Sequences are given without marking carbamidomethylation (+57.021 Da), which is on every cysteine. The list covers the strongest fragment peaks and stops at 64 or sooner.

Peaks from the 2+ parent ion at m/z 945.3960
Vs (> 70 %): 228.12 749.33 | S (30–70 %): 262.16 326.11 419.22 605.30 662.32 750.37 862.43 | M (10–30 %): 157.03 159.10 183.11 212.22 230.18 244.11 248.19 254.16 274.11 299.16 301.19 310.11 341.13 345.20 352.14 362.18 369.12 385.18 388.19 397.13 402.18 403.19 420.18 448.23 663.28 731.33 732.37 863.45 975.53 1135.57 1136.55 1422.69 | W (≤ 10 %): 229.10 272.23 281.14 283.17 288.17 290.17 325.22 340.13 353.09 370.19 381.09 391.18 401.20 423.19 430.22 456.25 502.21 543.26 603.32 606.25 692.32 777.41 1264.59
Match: unassigned
Measured neutral mass: 1888.777 Da

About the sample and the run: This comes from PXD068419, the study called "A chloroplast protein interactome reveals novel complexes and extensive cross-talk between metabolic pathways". The sample originates from Chlamydomonas reinhardtii. Recorded for this sample: material: cells; genotype: expressing Venus-3xFLAG-tagged chloroplast protein; treatment: anti-FLAG affinity purification; medium: TP medium, air bubbling, 150 umol photons m-2 s-1 light; extract: FLAG pull-down eluate, in-gel tryptic digest. Proteins were cut into peptides with trypsin. The mass spectrometer was Orbitrap Fusion Lumos. Fragment tolerance: 0.5 m/z.